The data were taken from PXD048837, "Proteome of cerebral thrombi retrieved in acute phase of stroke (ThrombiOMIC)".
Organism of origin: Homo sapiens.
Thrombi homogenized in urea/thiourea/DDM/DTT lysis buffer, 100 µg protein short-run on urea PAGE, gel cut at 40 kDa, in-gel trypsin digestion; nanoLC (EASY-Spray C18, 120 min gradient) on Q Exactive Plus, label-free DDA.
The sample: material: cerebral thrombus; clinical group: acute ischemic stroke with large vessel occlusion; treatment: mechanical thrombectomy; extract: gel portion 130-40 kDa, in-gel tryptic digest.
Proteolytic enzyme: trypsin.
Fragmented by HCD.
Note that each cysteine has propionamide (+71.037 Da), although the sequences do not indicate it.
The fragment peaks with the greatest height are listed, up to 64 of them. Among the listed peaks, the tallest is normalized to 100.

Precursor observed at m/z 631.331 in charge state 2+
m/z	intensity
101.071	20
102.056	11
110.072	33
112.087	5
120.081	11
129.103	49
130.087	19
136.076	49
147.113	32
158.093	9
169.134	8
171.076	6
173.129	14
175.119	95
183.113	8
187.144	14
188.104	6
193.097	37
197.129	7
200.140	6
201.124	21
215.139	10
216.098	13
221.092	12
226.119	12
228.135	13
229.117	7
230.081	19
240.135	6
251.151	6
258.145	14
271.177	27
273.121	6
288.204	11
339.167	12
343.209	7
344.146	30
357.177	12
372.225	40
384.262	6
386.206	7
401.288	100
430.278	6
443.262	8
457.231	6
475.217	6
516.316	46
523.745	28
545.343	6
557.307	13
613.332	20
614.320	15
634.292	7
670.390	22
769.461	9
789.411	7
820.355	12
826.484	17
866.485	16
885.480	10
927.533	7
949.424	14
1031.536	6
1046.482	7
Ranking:
* GYNTGVINAPQK, 0.99
Mods: none
Theoretical neutral mass: 1260.6463 Da
Intensity explained: 32%
Bond coverage: 9 of 11
From protein: Solute carrier family 2, facilitated glucose transporter member 1 (SLC2A1, P11166)
Residues: 27-38
Protein's organism: Homo sapiens
Neutral mass: 1260.647 Da
Termini: one end was not made by the enzyme
Stretches of unproven order: G1-Y2, P10-Q11
Identified fragments:
101.071	20	Q immonium
102.056	11	none
110.072	33	none
112.087	5	none
120.081	11	none
129.103	49	y1-H2O
130.087	19	y1-NH3
136.076	49	Y immonium
147.113	32	y1
158.093	9	none
169.134	8	none
171.076	6	none
173.129	14	none
175.119	95	none
183.113	8	none
187.144	14	none
188.104	6	none
193.097	37	a2
197.129	7	none
200.140	6	none
201.124	21	none
215.139	10	none
216.098	13	none
221.092	12	b2
226.119	12	none
228.135	13	none
229.117	7	none
230.081	19	none
240.135	6	none
251.151	6	none
258.145	14	y2-NH3
271.177	27	none
273.121	6	internal NTG
288.204	11	none
339.167	12	none
343.209	7	none
344.146	30	none
357.177	12	none
372.225	40	y3
384.262	6	none
386.206	7	none
401.288	100	none
430.278	6	none
443.262	8	y4
457.231	6	none
475.217	6	none
516.316	46	none
523.745	28	none
545.343	6	none
557.307	13	y5
613.332	20	none
614.320	15	none
634.292	7	none
670.390	22	y6
769.461	9	y7
789.411	7	none
820.355	12	none
826.484	17	y8
866.485	16	none
885.480	10	none
927.533	7	y9
949.424	14	none
1031.536	6	none
1046.482	7	none